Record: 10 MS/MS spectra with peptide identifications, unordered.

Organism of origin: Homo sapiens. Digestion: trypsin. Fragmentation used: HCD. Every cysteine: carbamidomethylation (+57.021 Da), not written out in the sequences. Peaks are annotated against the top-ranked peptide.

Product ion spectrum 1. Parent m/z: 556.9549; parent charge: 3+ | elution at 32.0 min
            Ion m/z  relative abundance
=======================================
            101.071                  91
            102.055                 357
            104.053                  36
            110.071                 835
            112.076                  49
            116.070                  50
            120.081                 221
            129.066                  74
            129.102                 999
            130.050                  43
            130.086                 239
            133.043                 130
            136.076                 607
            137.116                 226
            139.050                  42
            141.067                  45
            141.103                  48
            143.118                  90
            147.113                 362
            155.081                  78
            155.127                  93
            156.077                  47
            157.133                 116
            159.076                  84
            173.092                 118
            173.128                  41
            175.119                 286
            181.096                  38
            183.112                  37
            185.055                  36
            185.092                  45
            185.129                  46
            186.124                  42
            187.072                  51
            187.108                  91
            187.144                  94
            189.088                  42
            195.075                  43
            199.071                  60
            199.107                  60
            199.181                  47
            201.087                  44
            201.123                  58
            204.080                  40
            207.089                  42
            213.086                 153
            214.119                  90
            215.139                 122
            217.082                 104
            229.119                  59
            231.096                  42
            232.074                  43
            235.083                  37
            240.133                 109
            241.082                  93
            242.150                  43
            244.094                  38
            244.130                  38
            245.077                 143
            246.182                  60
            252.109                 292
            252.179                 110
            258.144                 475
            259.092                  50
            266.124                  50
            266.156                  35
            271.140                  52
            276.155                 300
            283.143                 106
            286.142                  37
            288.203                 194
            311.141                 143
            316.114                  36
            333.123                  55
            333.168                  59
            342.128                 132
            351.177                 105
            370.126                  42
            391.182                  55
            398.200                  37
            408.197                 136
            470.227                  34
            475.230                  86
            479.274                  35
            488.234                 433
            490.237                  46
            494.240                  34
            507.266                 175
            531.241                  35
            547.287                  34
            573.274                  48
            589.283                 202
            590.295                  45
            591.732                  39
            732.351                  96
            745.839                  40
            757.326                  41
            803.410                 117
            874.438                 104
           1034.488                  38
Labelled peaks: 147.113 -> y1, 276.155 -> y2, 391.182 -> y3, 488.234 -> y4, 589.283 -> y5, 803.410 -> y7, 1034.488 -> y9, 252.109 -> b2, 351.177 -> b3, 408.197 -> b4, 507.266 -> b5, 398.200 -> b7^2, 129.102 -> y1-18, 130.086 -> y1-17, 258.144 -> y2-18, 470.227 -> y4-18, 286.142 -> y5-18^2, 573.274 -> y10-17^2, 235.083 -> b2-17, 333.168 -> b3-18, 490.237 -> b5-17, 479.274 -> a5, 271.140 -> internal-NVG, 333.123 -> internal-CAT, 342.128 -> internal-PDE, 102.055 -> imm(E), 110.071 -> imm(H), 133.043 -> imm(C(cam))
ID: HNVGVKCATITPDEK - near certain
PTMs: only the fixed ones | Elemental formula: C70H117N21O24S | Cleavages seen: 12 of 14 | Protein match: Isocitrate dehydrogenase [NADP] cytoplasmic (IDH1, O75874) | Observed mass: 1667.843 Da

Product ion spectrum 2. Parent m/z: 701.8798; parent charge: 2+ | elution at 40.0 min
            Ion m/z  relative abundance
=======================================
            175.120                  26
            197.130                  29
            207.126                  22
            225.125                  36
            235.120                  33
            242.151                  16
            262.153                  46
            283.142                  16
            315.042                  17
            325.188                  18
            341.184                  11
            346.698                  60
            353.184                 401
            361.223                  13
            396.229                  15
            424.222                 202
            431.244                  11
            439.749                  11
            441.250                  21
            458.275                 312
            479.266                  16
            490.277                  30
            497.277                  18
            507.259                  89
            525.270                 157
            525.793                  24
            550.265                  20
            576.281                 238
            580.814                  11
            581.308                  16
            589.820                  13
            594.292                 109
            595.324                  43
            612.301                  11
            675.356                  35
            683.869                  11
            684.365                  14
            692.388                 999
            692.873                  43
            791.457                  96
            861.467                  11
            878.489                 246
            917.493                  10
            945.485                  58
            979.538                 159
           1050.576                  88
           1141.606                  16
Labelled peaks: 175.120 -> y1, 262.153 -> y2, 361.223 -> y3, 458.275 -> y4, 692.388 -> y6, 346.698 -> y6^2, 791.457 -> y7, 396.229 -> y7^2, 878.489 -> y8, 439.749 -> y8^2, 979.538 -> y9, 490.277 -> y9^2, 1050.576 -> y10, 525.793 -> y10^2, 589.820 -> y11^2, 225.125 -> b2, 353.184 -> b3, 424.222 -> b4, 525.270 -> b5, 612.301 -> b6, 945.485 -> b9, 1141.606 -> b11, 441.250 -> y4-17, 675.356 -> y6-17, 861.467 -> y8-17, 580.814 -> y11-18^2, 581.308 -> y11-17^2, 507.259 -> b5-18, 594.292 -> b6-18, 197.130 -> a2, 325.188 -> a3, 497.277 -> a5, 917.493 -> a9, 692.873 -> precursor-18^2, 207.126 -> internal-PH-28, 235.120 -> internal-PH, 242.151 -> internal-LQ, 431.244 -> internal-VPHP
ID: [-17.0265]-QLQATSVPHPVSR - near certain
PTMs: cyclisation to pyroglutamate on the N-terminus | Elemental formula: C61H99N19O19 | Cleavages seen: 10 of 12 | Protein match: Aurora kinase A (AURKA, O14965) | Observed mass: 1401.745 Da

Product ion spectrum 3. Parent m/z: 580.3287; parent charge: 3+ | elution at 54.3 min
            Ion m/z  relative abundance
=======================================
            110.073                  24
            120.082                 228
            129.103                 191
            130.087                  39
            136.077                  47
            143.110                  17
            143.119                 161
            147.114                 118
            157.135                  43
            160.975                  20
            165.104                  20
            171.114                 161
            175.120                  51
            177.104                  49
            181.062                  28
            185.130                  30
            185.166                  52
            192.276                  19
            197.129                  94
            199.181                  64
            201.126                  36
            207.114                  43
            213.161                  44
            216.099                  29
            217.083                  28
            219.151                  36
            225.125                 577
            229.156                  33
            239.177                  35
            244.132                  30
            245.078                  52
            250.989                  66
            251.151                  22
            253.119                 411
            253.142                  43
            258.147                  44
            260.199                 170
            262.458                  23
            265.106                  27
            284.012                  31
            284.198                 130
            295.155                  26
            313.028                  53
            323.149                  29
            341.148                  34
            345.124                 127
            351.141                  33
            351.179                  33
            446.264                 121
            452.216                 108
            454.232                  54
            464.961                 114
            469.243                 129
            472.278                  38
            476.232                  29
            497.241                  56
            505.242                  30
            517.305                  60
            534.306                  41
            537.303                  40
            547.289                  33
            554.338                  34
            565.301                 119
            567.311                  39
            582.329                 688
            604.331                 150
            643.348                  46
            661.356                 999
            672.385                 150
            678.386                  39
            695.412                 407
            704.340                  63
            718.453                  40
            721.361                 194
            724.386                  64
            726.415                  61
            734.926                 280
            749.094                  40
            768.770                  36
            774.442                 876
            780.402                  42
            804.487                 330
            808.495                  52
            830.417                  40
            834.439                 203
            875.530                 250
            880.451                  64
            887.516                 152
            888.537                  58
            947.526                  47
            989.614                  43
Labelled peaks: 147.114 -> y1, 260.199 -> y2, 446.264 -> y4, 517.305 -> y5, 604.331 -> y6, 661.356 -> y7, 774.442 -> y8, 734.926 -> y14^2, 129.103 -> y1-18, 130.087 -> y1-17, 643.348 -> y7-18, 726.415 -> y14-17^2, 253.119 -> b2-18, 721.361 -> b6-18, 834.439 -> b7-18, 947.526 -> b8-18, 216.099 -> internal-GSA, 258.147 -> internal-LGS, 284.198 -> internal-LLG, 341.148 -> internal-PEN, 454.232 -> internal-PENL, 469.243 -> internal-KPEN
ID: [+42.0106]-DIKPENLLLGSAGELK - near certain
PTMs: acetylation on the N-terminus | Elemental formula: C77H131N19O26 | Cleavages seen: 8 of 15 | Protein match: Aurora kinase A (AURKA, O14965) | Observed mass: 1737.964 Da

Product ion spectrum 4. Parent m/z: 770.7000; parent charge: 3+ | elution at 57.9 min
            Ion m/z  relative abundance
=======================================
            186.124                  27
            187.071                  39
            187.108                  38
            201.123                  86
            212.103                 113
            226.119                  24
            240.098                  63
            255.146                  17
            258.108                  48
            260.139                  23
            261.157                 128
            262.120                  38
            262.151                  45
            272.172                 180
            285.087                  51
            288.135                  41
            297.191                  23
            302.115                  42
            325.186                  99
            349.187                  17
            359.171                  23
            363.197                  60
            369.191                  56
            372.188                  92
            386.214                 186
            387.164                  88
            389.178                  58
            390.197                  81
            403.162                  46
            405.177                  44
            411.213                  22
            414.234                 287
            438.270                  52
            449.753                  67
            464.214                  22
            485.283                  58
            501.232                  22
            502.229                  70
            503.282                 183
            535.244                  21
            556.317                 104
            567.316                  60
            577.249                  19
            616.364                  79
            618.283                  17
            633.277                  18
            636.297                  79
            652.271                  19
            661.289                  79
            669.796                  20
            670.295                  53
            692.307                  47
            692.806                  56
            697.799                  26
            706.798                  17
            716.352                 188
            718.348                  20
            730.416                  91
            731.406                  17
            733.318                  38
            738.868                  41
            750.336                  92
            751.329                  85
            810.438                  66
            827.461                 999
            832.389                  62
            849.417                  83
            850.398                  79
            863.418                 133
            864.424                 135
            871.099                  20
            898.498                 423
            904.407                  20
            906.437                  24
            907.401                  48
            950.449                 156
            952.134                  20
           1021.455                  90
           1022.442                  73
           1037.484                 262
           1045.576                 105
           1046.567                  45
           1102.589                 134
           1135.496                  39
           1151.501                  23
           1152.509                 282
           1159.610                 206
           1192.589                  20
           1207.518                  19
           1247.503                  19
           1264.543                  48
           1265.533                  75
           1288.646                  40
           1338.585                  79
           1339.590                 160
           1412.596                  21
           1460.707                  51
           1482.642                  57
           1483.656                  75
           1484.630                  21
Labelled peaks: 261.157 -> y2, 390.197 -> y3, 503.282 -> y4, 616.364 -> y5, 730.416 -> y6, 827.461 -> y7, 414.234 -> y7^2, 898.498 -> y8, 449.753 -> y8^2, 1045.576 -> y9, 1102.589 -> y10, 1159.610 -> y11, 1288.646 -> y12, 1460.707 -> y14, 349.187 -> b3, 464.214 -> b4, 535.244 -> b5, 636.297 -> b6, 751.329 -> b7, 850.398 -> b8, 907.401 -> b9, 1022.442 -> b10, 1151.501 -> b11, 1265.533 -> b13, 633.277 -> b13^2, 1412.596 -> b14, 706.798 -> b14^2, 1483.656 -> b15, 904.407 -> b18^2, 372.188 -> y3-18, 810.438 -> y7-17, 618.283 -> b6-18, 733.318 -> b7-18, 832.389 -> b8-18, 1247.503 -> b13-18, 697.799 -> b14-18^2, 186.124 -> internal-GK, 187.071 -> internal-DA, 212.103 -> internal-PN, 262.120 -> internal-GGF, 325.186 -> internal-PNI, 438.270 -> internal-PNIL, 567.316 -> internal-PNILE
ID: YGKDATN[+0.9840]VGDEGGFAPNILENK - near certain
PTMs: deamidation on N7 | Elemental formula: C100H152N26O37 | Cleavages seen: 18 of 21 | Protein match: Alpha-enolase (ENO1, P06733) | Observed mass: 2309.078 Da

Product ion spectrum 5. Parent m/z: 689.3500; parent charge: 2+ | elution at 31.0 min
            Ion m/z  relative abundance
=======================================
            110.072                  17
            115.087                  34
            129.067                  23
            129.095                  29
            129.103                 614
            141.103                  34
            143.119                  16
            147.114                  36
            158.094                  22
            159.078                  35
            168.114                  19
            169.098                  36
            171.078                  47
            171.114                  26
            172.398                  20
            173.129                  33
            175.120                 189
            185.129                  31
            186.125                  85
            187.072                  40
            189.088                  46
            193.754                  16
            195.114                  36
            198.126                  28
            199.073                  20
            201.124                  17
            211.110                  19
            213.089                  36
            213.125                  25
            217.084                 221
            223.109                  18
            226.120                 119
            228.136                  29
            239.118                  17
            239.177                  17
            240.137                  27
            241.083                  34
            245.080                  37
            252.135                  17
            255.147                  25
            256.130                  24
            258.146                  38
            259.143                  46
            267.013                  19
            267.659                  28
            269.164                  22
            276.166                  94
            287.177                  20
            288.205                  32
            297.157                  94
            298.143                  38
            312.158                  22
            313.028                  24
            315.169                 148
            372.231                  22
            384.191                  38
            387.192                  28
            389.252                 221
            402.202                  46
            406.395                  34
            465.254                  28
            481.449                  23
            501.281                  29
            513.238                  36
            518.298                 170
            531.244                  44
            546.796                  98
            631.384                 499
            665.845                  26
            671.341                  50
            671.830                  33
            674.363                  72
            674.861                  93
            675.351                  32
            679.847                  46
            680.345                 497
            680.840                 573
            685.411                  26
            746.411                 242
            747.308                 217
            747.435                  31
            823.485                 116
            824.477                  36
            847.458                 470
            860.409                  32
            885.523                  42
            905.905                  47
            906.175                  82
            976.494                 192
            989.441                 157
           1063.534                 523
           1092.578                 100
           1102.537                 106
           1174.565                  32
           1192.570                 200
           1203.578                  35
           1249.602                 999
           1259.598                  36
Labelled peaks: 175.120 -> y1, 276.166 -> y2, 389.252 -> y3, 518.298 -> y4, 631.384 -> y5, 746.411 -> y6, 847.458 -> y7, 976.494 -> y8, 1063.534 -> y9, 1192.570 -> y10, 1249.602 -> y11, 186.125 -> b2, 315.169 -> b3, 402.202 -> b4, 531.244 -> b5, 860.409 -> b8, 989.441 -> b9, 1102.537 -> b10, 1203.578 -> b11, 158.094 -> y1-17, 259.143 -> y2-17, 372.231 -> y3-17, 1174.565 -> y10-18, 168.114 -> b2-18, 169.098 -> b2-17, 297.157 -> b3-18, 298.143 -> b3-17, 384.191 -> b4-18, 513.238 -> b5-18, 287.177 -> a3, 680.345 -> precursor-18^2, 680.840 -> precursor-17^2, 159.078 -> internal-GE-28, 187.072 -> internal-GE, 189.088 -> internal-ES-28, 199.073 -> internal-ES-18, 217.084 -> internal-ES
ID: KGESQ[+0.9840]TDIEITR - near certain
PTMs: deamidation on Q5 | Elemental formula: C56H96N16O24 | Cleavages seen: 11 of 11 | Protein match: T-complex protein 1 subunit gamma (CCT3, P49368) | Observed mass: 1376.685 Da

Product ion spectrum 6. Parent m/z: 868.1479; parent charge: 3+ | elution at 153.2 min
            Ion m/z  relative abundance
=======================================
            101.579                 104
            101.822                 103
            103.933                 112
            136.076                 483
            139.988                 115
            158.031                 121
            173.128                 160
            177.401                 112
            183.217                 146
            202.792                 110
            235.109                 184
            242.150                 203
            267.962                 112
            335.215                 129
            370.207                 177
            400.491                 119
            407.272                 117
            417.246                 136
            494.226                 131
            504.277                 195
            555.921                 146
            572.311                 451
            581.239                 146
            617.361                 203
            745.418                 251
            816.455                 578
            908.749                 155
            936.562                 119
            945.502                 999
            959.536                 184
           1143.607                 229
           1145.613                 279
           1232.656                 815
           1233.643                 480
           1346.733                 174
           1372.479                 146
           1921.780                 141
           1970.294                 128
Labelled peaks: 417.246 -> y3, 504.277 -> y4, 617.361 -> y5, 745.418 -> y6, 816.455 -> y7, 945.502 -> y8, 1145.613 -> y10, 1232.656 -> y11, 235.109 -> b2, 1143.607 -> b10, 572.311 -> b5-17, 242.150 -> internal-LQ, 370.207 -> internal-QLQ, 136.076 -> imm(Y)
ID: YALQLQQIQGLISSIEAQLSELR with an M+1 precursor - very likely
PTMs: none | Elemental formula: C115H193N31O37 | Cleavages seen: 10 of 22 | Protein match: Keratin, type I cytoskeletal 13 (KRT13, P13646) | Observed mass: 2601.422 Da (M+1 peak)

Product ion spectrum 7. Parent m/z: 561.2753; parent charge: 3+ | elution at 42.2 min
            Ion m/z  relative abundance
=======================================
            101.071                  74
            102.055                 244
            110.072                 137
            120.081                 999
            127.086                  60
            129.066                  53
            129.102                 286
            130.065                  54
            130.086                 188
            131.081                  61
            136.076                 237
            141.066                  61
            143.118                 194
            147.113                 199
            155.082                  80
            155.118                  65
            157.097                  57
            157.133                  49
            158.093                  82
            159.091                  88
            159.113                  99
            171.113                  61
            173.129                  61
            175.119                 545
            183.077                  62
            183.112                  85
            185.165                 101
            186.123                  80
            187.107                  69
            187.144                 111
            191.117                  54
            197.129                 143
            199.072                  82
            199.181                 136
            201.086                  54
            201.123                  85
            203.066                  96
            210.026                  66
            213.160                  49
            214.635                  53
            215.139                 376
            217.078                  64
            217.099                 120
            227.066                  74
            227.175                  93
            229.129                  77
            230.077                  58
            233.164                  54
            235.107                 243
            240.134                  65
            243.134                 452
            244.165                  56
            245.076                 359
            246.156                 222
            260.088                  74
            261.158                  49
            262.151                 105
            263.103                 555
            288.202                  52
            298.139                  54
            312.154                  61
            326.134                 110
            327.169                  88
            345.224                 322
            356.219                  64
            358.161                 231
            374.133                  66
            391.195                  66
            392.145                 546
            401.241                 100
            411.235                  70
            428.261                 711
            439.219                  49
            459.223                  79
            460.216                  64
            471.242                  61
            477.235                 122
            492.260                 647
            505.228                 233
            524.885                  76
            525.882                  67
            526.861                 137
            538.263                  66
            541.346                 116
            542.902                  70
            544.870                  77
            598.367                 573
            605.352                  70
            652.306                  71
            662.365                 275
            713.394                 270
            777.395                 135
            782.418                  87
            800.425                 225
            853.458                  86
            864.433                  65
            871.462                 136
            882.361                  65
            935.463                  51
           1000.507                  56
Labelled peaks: 175.119 -> y1, 246.156 -> y2, 345.224 -> y3, 492.260 -> y4, 662.365 -> y6, 777.395 -> y7, 935.463 -> y9, 263.103 -> b2, 392.145 -> b3, 505.228 -> b4, 158.093 -> y1-17, 229.129 -> y2-17, 428.261 -> y4-64, 541.346 -> y5-64, 598.367 -> y6-64, 713.394 -> y7-64, 800.425 -> y8-64, 871.462 -> y9-64, 1000.507 -> y10-64, 374.133 -> b3-18, 235.107 -> a2, 477.235 -> a4, 260.088 -> internal-SDG, 356.219 -> internal-EIL, 358.161 -> internal-DEI, 471.242 -> internal-DEIL, 102.055 -> imm(E), 120.081 -> imm(F)
ID: FDEILEASDGIM[+15.9949]VAR - near certain
PTMs: oxidation on M12 | Elemental formula: C72H116N18O26S | Cleavages seen: 10 of 14 | Protein match: Pyruvate kinase PKM (PKM, P14618) | Observed mass: 1680.804 Da

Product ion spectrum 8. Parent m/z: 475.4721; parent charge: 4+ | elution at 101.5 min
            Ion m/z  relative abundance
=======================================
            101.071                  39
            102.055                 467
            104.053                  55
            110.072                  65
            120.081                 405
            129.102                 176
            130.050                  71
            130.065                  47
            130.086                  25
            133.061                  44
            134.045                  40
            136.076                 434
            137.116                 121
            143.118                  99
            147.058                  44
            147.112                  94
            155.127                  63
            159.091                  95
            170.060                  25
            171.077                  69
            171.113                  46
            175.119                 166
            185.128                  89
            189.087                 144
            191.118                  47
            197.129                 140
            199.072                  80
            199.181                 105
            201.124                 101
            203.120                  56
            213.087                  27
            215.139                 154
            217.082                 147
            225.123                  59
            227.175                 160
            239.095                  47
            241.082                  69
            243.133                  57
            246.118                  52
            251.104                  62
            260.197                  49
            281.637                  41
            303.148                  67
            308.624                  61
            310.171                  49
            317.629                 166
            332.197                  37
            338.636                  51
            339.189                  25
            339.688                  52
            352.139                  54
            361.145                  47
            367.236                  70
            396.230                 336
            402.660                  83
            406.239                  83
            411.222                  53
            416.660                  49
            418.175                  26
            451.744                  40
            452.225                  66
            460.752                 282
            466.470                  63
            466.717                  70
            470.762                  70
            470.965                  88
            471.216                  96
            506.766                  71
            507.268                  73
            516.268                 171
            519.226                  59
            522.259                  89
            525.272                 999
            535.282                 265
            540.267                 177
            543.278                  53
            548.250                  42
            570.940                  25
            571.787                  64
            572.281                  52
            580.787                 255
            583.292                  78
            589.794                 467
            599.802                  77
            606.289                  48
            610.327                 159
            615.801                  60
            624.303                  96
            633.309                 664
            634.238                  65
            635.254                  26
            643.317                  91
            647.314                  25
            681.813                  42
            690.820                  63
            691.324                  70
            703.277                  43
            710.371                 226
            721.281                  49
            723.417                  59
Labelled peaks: 175.119 -> y1, 339.688 -> y5^2, 396.230 -> y6^2, 460.752 -> y7^2, 525.272 -> y8^2, 589.794 -> y9^2, 633.309 -> y10^2, 690.820 -> y11^2, 303.148 -> b2, 418.175 -> b3, 519.226 -> b4, 317.629 -> b5^2, 721.281 -> b6, 361.145 -> b6^2, 451.744 -> y7-18^2, 516.268 -> y8-18^2, 580.787 -> y9-18^2, 624.303 -> y10-18^2, 681.813 -> y11-18^2, 308.624 -> b5-18^2, 703.277 -> b6-18, 352.139 -> b6-18^2, 416.660 -> b7-18^2, 147.058 -> a1, 470.965 -> precursor-18^4, 471.216 -> precursor-17^4, 189.087 -> internal-DT-28, 199.072 -> internal-DT-18, 215.139 -> internal-EI-28, 217.082 -> internal-DT, 225.123 -> internal-EI-18, 243.133 -> internal-EI, 102.055 -> imm(E), 104.053 -> imm(M), 120.081 -> imm(F), 691.324 -> y11^2 isotope
ID: [+43.0058]-MKDTDSEEEIREAFR - near certain
PTMs: carbamylation on the N-terminus | Elemental formula: C77H123N23O31S | Cleavages seen: 10 of 14 | Observed mass: 1897.859 Da

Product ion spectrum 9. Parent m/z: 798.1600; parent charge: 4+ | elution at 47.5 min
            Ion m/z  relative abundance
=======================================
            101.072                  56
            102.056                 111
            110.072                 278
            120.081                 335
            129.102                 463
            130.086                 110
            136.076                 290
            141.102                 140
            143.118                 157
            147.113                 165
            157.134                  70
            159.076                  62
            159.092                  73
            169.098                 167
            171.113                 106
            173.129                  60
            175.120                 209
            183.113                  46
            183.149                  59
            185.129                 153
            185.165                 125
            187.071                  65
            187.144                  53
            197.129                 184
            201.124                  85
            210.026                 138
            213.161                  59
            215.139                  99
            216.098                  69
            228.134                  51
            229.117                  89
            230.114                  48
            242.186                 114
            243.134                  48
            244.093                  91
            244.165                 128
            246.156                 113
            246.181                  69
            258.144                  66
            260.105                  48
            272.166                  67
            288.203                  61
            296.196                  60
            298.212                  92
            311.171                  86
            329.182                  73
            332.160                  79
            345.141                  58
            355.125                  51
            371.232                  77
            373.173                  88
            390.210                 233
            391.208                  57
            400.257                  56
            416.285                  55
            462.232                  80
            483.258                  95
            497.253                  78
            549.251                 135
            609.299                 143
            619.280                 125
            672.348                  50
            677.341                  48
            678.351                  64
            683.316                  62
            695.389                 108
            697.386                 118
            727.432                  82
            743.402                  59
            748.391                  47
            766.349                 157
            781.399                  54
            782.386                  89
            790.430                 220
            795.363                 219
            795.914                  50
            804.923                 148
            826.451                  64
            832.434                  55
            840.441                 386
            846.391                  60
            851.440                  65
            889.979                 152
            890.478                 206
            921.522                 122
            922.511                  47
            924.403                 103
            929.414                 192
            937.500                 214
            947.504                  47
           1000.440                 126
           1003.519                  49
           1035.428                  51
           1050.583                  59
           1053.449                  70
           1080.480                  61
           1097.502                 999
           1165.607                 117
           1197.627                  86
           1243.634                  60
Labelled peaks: 175.120 -> y1, 390.210 -> y3, 619.280 -> y5, 766.349 -> y6, 929.414 -> y7, 1000.440 -> y8, 1097.502 -> y9, 549.251 -> y9^2, 242.186 -> b2, 371.232 -> b3, 743.402 -> b7, 1197.627 -> b11, 697.386 -> b13^2, 804.923 -> b15^2, 840.441 -> b16^2, 889.979 -> b17^2, 1080.480 -> y9-17, 782.386 -> y14-17^2, 795.914 -> b15-18^2, 141.102 -> internal-PA-28, 143.118 -> internal-LG-28, 169.098 -> internal-PA, 171.113 -> internal-LG, 173.129 -> internal-VT-28, 183.113 -> internal-VT-18, 185.165 -> internal-VI-28, 187.144 -> internal-IT-28, 197.129 -> internal-PV, 201.124 -> internal-VT, 213.161 -> internal-VI, 215.139 -> internal-IT, 216.098 -> internal-TN, 258.144 -> internal-KE, 332.160 -> internal-PAY, 373.173 -> internal-TAEA, 391.208 -> internal-GHPV, 483.258 -> internal-PVTNA, 101.072 -> imm(Q), 102.056 -> imm(E), 110.072 -> imm(H), 120.081 -> imm(F), 136.076 -> imm(Y), 890.478 -> b17^2 isotope
ID: LKETAEAFLGHPVTNAVITVPAYFNDSQR with an M+1 precursor - very likely
PTMs: none | Elemental formula: C144H222N38O44 | Cleavages seen: 15 of 28 | Protein match: Heat shock 70 kDa protein 1-like (HSPA1L, P34931) | Observed mass: 3188.611 Da (M+1 peak)

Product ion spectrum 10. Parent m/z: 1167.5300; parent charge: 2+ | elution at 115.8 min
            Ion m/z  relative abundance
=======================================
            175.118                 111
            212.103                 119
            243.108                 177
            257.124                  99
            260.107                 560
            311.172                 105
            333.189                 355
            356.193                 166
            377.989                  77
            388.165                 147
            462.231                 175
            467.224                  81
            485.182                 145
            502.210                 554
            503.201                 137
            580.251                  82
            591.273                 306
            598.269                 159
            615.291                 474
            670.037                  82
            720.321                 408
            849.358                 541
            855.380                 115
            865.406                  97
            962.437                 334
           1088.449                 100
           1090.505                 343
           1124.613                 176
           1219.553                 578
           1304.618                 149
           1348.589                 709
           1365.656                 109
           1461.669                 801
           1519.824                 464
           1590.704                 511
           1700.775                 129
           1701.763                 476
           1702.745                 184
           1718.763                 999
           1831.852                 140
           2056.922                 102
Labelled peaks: 175.118 -> y1, 333.189 -> y3, 462.231 -> y4, 591.273 -> y5, 720.321 -> y6, 849.358 -> y7, 962.437 -> y8, 1090.505 -> y9, 1219.553 -> y10, 1348.589 -> y11, 1461.669 -> y12, 1590.704 -> y13, 1718.763 -> y14, 1831.852 -> y15, 260.107 -> b2, 388.165 -> b3, 502.210 -> b4, 615.291 -> b5, 1700.775 -> y14-18, 1701.763 -> y14-17, 2056.922 -> y17-17, 485.182 -> b4-17, 598.269 -> b5-17, 243.108 -> internal-QN, 257.124 -> internal-QQ, 356.193 -> internal-QNI
ID: MQQNIQELEEQLEEEESAR with an M+1 precursor - very likely
PTMs: none | Elemental formula: C94H153N27O40S | Cleavages seen: 16 of 18 | Protein match: Myosin-9 (MYH9, P35579) | Observed mass: 2333.045 Da (M+1 peak)